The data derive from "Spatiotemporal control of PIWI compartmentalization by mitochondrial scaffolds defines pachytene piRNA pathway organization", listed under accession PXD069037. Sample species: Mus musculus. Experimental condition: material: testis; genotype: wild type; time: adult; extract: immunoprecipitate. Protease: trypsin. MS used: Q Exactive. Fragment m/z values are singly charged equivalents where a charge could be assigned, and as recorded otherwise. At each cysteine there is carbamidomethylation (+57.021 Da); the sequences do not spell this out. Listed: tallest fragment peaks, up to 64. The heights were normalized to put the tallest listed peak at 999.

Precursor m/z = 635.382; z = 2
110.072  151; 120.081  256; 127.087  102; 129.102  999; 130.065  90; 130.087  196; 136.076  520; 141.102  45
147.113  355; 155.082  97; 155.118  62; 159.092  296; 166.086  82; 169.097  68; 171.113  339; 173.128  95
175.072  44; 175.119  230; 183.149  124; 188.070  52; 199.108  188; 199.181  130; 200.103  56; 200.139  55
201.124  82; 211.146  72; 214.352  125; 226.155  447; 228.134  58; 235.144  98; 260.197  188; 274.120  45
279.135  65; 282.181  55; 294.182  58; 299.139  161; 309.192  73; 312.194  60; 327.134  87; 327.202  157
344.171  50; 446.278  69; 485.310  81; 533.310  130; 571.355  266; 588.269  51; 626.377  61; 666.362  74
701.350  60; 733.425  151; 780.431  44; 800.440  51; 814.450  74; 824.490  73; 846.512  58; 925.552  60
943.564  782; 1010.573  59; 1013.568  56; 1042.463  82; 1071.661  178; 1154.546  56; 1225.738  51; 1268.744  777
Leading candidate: TPKPITVSWLK (prob. 99%)
Modifications: none
Molecular formula: C61H100N14O15
Calculated monoisotopic mass: 1268.7493 Da
Intensity explained: 46%
Cleavages seen: 8 of 10
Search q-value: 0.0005
Source protein: Immunoglobulin heavy constant mu (Ighm, P01872)
Position in protein: 141-151
Precursor neutral mass: 1268.749 Da
Peptide ends: one end was not made by the enzyme
Explained peaks:
y1-H2O+ 129.102
y1-NH3+ 130.087
y1+ 147.113
imm. W 159.092
a2+ 171.113
b2+ 199.108
y2+ 260.197
int PIT-H2O 294.182
b3-H2O+ 309.192
int PIT 312.194
b3+ 327.202
y3+ 446.278
y4+ 533.310
precursor-H2O++ 626.377
y6+ 733.425
b8+ 824.490
y7+ 846.512
y8-H2O+ 925.552
y8+ 943.564
b9+ 1010.573
y9+ 1071.661